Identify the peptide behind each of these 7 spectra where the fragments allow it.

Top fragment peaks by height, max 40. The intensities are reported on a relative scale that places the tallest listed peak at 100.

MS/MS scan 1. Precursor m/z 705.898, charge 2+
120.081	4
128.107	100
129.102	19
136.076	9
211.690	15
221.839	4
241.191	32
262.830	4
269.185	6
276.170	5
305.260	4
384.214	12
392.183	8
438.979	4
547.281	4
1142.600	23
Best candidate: (ac)-IIDYIISEFKK
Estimated probability: 0.35
Measured neutral mass: 1409.781 Da
Fragment annotation:
mz,ion
120.081,F immonium
128.107,a1
129.102,y1-H2O
136.076,Y immonium
241.191,a2
269.185,b2
276.170,internal FK
384.214,b3
392.183,internal IDY
547.281,b4
1142.600,y9

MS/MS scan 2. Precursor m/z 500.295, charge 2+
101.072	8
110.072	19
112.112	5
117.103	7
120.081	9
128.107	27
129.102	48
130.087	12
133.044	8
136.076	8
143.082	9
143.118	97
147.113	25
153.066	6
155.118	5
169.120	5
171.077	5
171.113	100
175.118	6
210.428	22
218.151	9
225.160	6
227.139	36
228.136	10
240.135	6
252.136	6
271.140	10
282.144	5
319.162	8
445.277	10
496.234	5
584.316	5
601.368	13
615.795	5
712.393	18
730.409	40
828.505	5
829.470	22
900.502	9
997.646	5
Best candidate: VAVQ(deam)GVNIAK
Estimated probability: 0.99
Backbone bonds with an ion: 6 of 9
Taxon: Cupriavidus necator
Measured neutral mass: 998.575 Da
Fragment annotation:
mz,ion
129.102,y1-H2O
130.087,y1-NH3
143.118,a2
147.113,y1
171.113,b2
218.151,y2
228.136,internal NI
271.140,internal GVN
445.277,y4
601.368,y6
730.409,y7
829.470,y8

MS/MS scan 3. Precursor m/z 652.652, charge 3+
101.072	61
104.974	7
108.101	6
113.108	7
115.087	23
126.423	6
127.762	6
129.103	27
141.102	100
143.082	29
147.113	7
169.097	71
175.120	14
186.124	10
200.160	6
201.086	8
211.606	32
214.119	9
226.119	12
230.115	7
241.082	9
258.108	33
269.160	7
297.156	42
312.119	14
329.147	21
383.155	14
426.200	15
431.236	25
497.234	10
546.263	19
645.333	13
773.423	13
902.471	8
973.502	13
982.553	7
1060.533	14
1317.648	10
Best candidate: (+26)-AAQEAAAADASAEKVDAANR
Estimated probability: 0.90
Backbone bonds with an ion: 13 of 19
Taxon: Cupriavidus necator
Measured neutral mass: 1954.934 Da
Fragment annotation:
mz,ion
101.072,Q immonium
115.087,internal AA-CO
141.102,a2
143.082,internal AA
169.097,b2
175.120,y1
201.086,internal EA
214.119,internal AAA
230.115,internal ASA
258.108,internal QE
269.160,a3
297.156,b3
329.147,internal AQE
426.200,b4
431.236,y4
497.234,b5
546.263,y5
645.333,y6
773.423,y7
902.471,y8
973.502,y9
1060.533,y10
1317.648,y13

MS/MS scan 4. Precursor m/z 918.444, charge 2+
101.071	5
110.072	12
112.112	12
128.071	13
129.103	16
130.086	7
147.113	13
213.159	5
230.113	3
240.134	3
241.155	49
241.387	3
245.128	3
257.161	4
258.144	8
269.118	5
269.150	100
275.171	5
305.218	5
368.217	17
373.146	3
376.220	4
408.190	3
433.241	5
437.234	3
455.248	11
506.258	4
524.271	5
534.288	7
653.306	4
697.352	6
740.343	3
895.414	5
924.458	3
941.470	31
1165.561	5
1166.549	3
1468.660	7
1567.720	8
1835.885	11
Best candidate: (+26)-IEVSSESHPFYTGTQK
Estimated probability: 0.90
Backbone bonds with an ion: 11 of 15
Taxon: Cupriavidus necator
Measured neutral mass: 1834.873 Da
Fragment annotation:
mz,ion
101.071,Q immonium
110.072,H immonium
112.112,a1
129.103,y1-H2O
130.086,y1-NH3
147.113,y1
230.113,internal TQ
241.155,a2
245.128,internal PF
257.161,y2-H2O
258.144,y2-NH3
269.150,b2
275.171,y2
368.217,b3
376.220,y3
408.190,internal PFY
433.241,y4
437.234,b4-H2O
455.248,b4
524.271,b5-H2O
534.288,y5
653.306,b6-H2O
697.352,y6
740.343,b7-H2O
895.414,b8
941.470,y8
1165.561,y10
1468.660,y13
1567.720,y14
1835.885,prec

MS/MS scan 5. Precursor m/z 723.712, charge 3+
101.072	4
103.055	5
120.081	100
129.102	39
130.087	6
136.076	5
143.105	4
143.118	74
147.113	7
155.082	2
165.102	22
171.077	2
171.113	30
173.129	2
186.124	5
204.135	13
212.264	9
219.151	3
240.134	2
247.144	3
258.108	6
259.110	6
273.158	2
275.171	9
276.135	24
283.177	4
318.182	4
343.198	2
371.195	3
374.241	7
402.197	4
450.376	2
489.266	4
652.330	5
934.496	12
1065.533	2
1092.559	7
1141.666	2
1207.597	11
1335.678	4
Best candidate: AVFQSTSIKN(deam)GTPGKYDVAGK
Estimated probability: 0.90
Backbone bonds with an ion: 12 of 20
Taxon: Cupriavidus necator
Measured neutral mass: 2168.114 Da
Fragment annotation:
mz,ion
101.072,Q immonium
120.081,F immonium
129.102,y1-H2O
130.087,y1-NH3
136.076,Y immonium
143.118,a2
147.113,y1
155.082,internal PG
171.113,b2
186.124,y2-H2O
204.135,y2
219.151,internal VF-CO
247.144,internal VF
275.171,y3
276.135,internal FQ
283.177,internal PGK
318.182,b3
374.241,y4
402.197,internal KN(deam)GT
489.266,y5
652.330,y6
934.496,y9
1092.559,y11
1207.597,y12
1335.678,y13

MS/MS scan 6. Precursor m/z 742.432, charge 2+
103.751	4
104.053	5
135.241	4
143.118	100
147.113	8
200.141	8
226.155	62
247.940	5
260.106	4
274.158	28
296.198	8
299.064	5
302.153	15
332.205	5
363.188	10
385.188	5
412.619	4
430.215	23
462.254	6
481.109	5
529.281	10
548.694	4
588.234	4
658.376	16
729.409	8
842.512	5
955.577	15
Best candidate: (cam)-LMQVLLAPVVSEK
Estimated probability: 0.70
Measured neutral mass: 1482.849 Da
Fragment annotation:
mz,ion
104.053,M immonium
143.118,a1
147.113,y1
260.106,internal MQ
274.158,a2
296.198,internal PVV
302.153,b2
363.188,y3
430.215,b3
462.254,y4
529.281,b4
658.376,y6
729.409,y7
842.512,y8
955.577,y9

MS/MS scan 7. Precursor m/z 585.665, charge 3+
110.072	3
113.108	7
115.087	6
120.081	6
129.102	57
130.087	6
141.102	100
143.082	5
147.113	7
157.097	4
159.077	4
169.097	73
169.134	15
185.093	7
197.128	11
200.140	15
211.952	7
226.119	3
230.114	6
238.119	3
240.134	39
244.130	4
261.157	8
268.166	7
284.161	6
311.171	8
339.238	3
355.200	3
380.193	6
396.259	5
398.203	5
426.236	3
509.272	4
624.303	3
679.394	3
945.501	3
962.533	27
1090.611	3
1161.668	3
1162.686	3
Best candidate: (+26)-AAAASPVAKPLKDTFNK
Estimated probability: 0.90
Backbone bonds with an ion: 11 of 16
Taxon: Cupriavidus necator
Measured neutral mass: 1753.973 Da
Fragment annotation:
mz,ion
115.087,internal AA-CO
120.081,F immonium
129.102,y1-H2O
130.087,y1-NH3
141.102,a2
143.082,internal AA
147.113,y1
157.097,internal SP-CO
159.077,internal AS
169.097,b2
169.134,internal PV-CO
185.093,internal SP
197.128,internal PV
200.140,internal AK
230.114,internal AAS
240.134,b3
244.130,y2-NH3
261.157,y2
268.166,internal PVA
284.161,internal SPV
311.171,b4
339.238,internal KPL
355.200,internal ASPV
380.193,b5-H2O
396.259,internal PVAK
398.203,b5
509.272,y4
624.303,y5
679.394,y12 2+
945.501,y8-NH3
962.533,y8
1090.611,y9
1161.668,y10

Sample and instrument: Taxonomy: Cupriavidus necator H16. Promoter pull-down assays with crude protein extracts of a Ralstonia eutropha (Cupriavidus necator) H16-derived PHA copolymer-producing strain were used to find putative transcriptional regulators of the phasin gene phaP1 and the depolymerase genes phaZ3 and phaZ5. Extracts came from the growth phase (24 h, basal PHA) and the PHA-accumulation phase (72 h) on canola oil. Biotinylated promoter DNA on streptavidin magnetic beads pulled down proteins from French-press lysates. Eluates were separated by SDS-PAGE, then in-gel reduced, alkylated and trypsin-digested, and desalted on C18 StageTips. Analysis used a 50 cm C18 nanoLC column on a Q Exactive HF, DDA top10 HCD. Digestion enzyme: trypsin. Measurements were performed with Q Exactive HF as the instrument. The software merged each recognised isotope cluster into one peak at charge 1.